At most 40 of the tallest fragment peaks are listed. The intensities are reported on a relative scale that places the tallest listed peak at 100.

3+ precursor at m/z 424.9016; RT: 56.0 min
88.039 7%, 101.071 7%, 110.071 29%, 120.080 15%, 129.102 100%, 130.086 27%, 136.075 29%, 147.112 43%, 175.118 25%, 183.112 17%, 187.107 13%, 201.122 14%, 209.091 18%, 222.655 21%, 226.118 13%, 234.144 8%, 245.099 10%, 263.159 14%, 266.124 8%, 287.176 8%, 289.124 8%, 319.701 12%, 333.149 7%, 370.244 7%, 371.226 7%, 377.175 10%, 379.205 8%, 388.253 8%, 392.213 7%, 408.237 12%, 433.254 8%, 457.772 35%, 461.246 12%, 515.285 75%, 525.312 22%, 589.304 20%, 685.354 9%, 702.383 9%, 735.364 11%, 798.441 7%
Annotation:
88.039 a1+
175.118 y1+
222.655 y3++
226.118 b2-H2O+
287.176 y4++
408.237 y6++
457.772 y7++
515.285 y8++
685.354 y5-NH3+
702.383 y5+
798.441 y6-NH3+
Plausible peptides:
* DKDVIEEIRR | almost certain
Elemental formula: C53H93N17O19; Calculated monoisotopic mass: 1271.6834 Da; Mass error: -0.3 ppm; Bond coverage: 7 of 9; Taxon: Saccharomyces cerevisiae

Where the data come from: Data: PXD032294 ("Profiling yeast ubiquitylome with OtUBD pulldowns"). In terms of species, the sample is from Saccharomyces cerevisiae. Conditions of this sample: material: whole cell lysate, affinity pulldown eluate; medium: YPD; time: mid-exponential phase. The proteins had been digested by trypsin. Instrument used: Q Exactive.